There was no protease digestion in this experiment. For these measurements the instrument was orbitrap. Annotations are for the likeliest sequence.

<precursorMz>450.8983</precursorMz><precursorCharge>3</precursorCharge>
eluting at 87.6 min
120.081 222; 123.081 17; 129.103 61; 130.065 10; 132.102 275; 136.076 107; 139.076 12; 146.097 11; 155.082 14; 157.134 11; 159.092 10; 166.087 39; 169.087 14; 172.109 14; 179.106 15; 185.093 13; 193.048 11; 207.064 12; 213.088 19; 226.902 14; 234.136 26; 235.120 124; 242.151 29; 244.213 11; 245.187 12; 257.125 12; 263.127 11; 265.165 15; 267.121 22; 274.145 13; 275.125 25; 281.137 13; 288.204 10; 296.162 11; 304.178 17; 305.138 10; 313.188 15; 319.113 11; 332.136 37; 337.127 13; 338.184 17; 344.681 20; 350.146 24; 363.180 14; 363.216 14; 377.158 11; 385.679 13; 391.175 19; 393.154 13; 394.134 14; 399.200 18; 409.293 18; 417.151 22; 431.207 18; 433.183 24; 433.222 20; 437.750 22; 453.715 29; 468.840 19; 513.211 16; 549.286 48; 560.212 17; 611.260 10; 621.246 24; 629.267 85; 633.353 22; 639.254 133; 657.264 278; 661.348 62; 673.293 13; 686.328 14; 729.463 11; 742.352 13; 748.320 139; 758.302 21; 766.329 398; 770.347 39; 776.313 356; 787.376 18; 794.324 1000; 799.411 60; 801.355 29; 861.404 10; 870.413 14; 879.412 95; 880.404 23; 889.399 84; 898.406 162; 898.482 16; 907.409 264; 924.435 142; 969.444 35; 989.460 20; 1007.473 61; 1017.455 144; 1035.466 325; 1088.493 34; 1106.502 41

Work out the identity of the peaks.
132.102 y1 +L, 245.187 y2 +L, 235.120 b2 +HP, 350.146 b3 +D, 513.211 b4 +Y, 657.264 b6 +GS, 794.324 b7 +H, 907.409 b8 +I, 1035.466 b9 +Q, 1106.502 b10 +A, 332.136 b3-H2O, 639.254 b6-H2O, 776.313 b7-H2O, 889.399 b8-H2O, 1017.455 b9-H2O, 1088.493 b10-H2O, 629.267 a6, 766.329 a7, 879.412 a8, 1007.473 a9, 185.093 internal PD-CO, 213.088 internal PD, 242.151 internal IQ, 313.188 internal IQA, 338.184 internal SHI, 136.076 imm Y

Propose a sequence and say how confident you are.
HPDYGSHIQALL
Confidence in the match: 0.99
Also possible: n/a